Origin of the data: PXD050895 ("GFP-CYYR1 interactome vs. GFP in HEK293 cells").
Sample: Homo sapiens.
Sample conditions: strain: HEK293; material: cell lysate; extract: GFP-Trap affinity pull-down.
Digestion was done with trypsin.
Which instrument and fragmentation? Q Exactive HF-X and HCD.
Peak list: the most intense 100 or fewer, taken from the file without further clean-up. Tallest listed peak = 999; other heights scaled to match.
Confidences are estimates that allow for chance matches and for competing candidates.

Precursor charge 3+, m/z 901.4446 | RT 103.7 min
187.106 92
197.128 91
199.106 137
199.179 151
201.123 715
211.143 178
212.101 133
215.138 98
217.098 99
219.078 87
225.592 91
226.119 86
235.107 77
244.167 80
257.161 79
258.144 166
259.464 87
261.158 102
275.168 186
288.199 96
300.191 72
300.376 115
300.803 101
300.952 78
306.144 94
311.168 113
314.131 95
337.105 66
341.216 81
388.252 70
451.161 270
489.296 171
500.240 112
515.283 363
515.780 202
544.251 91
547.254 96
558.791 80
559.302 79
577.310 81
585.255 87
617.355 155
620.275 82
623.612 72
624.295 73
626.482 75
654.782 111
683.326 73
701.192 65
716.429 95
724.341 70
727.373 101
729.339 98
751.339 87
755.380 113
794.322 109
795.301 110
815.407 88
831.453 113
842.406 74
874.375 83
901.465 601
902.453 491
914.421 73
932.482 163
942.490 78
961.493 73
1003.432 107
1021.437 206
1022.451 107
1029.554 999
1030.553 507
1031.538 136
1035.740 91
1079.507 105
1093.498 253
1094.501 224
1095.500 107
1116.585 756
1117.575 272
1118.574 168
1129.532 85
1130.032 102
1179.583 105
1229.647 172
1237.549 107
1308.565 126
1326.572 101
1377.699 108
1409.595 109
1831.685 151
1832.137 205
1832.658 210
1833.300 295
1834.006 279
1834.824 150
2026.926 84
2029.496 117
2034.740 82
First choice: TVVDESENFFSAFLSPTDVQTIQK, confident
PTMs: none
Molecular formula: C121H184N28O42
Calculated monoisotopic mass: 2701.3123 Da
Error: -0.1 ppm
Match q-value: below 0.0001
From protein: TATA element modulatory factor (TMF1, P82094)
Protein positions: 88-111
Protein's organism: Homo sapiens
Measured neutral mass: 2701.312 Da
Ions assigned:
201.123 b2
257.161 y2-H2O
258.144 y2-NH3
275.168 y2
300.191 b3
306.144 FSA internal
314.131 PTD internal
388.252 y3
489.296 y4
515.283 y9++
515.780 y9++ 13C
544.251 b5
558.791 y10++
617.355 y5
716.429 y6
831.453 y7
874.375 b8
932.482 y8
1003.432 b9-H2O
1021.437 b9
1029.554 y9
1030.553 y9 13C
1116.585 y10
1229.647 y11
1237.549 b11-H2O
1308.565 b12-H2O
1326.572 b12